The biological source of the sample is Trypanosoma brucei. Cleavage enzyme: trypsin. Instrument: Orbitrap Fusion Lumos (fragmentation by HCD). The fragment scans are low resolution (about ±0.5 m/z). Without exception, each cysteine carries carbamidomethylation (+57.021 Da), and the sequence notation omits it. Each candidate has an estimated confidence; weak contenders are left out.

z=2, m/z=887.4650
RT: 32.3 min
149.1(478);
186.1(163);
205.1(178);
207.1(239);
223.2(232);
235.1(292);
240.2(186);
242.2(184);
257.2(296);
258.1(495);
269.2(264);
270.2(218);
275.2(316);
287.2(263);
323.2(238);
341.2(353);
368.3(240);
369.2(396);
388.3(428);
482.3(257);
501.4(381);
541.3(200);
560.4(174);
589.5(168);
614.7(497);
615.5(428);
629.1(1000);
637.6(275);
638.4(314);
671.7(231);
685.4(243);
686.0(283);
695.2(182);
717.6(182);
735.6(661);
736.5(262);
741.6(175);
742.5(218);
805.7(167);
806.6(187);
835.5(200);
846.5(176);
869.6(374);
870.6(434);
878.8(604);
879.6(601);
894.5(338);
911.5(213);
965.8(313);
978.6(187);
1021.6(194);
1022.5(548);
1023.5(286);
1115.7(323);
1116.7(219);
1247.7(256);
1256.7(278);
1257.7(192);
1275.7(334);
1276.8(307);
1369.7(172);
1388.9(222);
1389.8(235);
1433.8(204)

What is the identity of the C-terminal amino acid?
K, lysine.

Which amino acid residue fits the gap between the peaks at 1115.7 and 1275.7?
They sit 160.0 apart, and that matches cysteine (C) with carbamidomethylation (residue mass 160.0).

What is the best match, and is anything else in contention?
QGTVLCHDQPHLLQK
Confidence: near certain

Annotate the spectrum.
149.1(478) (unassigned);
186.1(163) (b2);
205.1(178) (unassigned);
207.1(239) (unassigned);
223.2(232) (unassigned);
235.1(292) (unassigned);
240.2(186) (unassigned);
242.2(184) (unassigned);
257.2(296) (y2-H2O);
258.1(495) (unassigned);
269.2(264) (b3-H2O);
270.2(218) (unassigned);
275.2(316) (y2);
287.2(263) (b3);
323.2(238) (unassigned);
341.2(353) (unassigned);
368.3(240) (b4-H2O);
369.2(396) (b4-NH3);
388.3(428) (y3);
482.3(257) (b5-NH3);
501.4(381) (y4);
541.3(200) (unassigned);
560.4(174) (unassigned);
589.5(168) (unassigned);
614.7(497) (unassigned);
615.5(428) (unassigned);
629.1(1000) (unassigned);
637.6(275) (b11^2);
638.4(314) (y5 or y10^2);
671.7(231) (unassigned);
685.4(243) (unassigned);
686.0(283) (unassigned);
695.2(182) (y11^2);
717.6(182) (y6-H2O);
735.6(661) (y6);
736.5(262) (y6 isotope);
741.6(175) (unassigned);
742.5(218) (unassigned);
805.7(167) (unassigned);
806.6(187) (unassigned);
835.5(200) (unassigned);
846.5(176) (y7-NH3);
869.6(374) (unassigned);
870.6(434) (unassigned);
878.8(604) (precursor-H2O^2);
879.6(601) (unassigned);
894.5(338) (b8-NH3);
911.5(213) (b8);
965.8(313) (unassigned);
978.6(187) (y8);
1021.6(194) (b9-H2O);
1022.5(548) (b9-NH3);
1023.5(286) (b9-NH3 isotope);
1115.7(323) (y9);
1116.7(219) (y9 isotope);
1247.7(256) (unassigned);
1256.7(278) (b11-NH3);
1257.7(192) (unassigned);
1275.7(334) (y10);
1276.8(307) (y10 isotope);
1369.7(172) (b12-NH3);
1388.9(222) (y11);
1389.8(235) (y11 isotope);
1433.8(204) (unassigned)

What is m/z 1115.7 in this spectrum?
m/z 1115.7 represents y9, namely the last 9 residues (HDQPHLLQK), charge 1+.

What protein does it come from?
Uncharacterized protein (Tb08.10K10.250, Q57YT8), residues 708 to 722.